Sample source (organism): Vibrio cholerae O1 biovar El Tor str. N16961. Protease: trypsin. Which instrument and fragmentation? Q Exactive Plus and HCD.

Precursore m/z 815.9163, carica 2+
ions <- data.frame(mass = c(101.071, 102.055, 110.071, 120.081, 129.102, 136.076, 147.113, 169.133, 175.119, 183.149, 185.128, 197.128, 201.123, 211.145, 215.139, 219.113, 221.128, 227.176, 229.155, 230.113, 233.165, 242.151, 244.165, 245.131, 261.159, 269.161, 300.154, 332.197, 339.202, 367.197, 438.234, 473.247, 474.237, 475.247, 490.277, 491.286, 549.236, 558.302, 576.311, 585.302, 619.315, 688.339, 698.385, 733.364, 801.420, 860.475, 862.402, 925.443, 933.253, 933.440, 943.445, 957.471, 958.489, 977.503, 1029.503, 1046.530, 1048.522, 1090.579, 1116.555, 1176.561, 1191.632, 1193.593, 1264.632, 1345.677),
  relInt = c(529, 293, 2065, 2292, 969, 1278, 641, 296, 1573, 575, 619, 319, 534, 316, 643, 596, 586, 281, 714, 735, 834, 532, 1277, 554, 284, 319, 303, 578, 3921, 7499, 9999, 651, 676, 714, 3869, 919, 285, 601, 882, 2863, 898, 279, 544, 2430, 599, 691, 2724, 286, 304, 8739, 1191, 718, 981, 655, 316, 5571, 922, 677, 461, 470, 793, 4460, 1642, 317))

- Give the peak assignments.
  y1 +R 175.119 | y4 +PFA 490.277 | y5 +E 619.315 | y6 +N 733.364 | y7 +E 862.402 | y8 +A 933.440 | y9 +I 1046.530 | y10 +F 1193.593 | y11 +A 1264.632 | b4 367.197 | b5 +A 438.234 | b6 +F 585.302 | b7 +I 698.385 | y4-NH3 473.247 | y9-NH3 1029.503 | y10-NH3 1176.561 | a4 339.202 | int AL 185.128 | int AF 219.113 | int FI-CO 233.165 | int FI 261.159 | int LAF 332.197 | Q immonium 101.071 | E immonium 102.055 | F immonium 120.081

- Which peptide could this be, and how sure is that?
  (pyro)-QAALAFIAENEPFAR (99%)

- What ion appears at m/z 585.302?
  Ion: b6. m/z: 585.302. Corresponds to the first 6 residues (QAALAF), charge 1+.

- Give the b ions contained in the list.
  b4, b5, b6 and b7.

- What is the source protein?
  Isochorismate synthase MenF (menF, Q9KQM2), residues 348 to 362.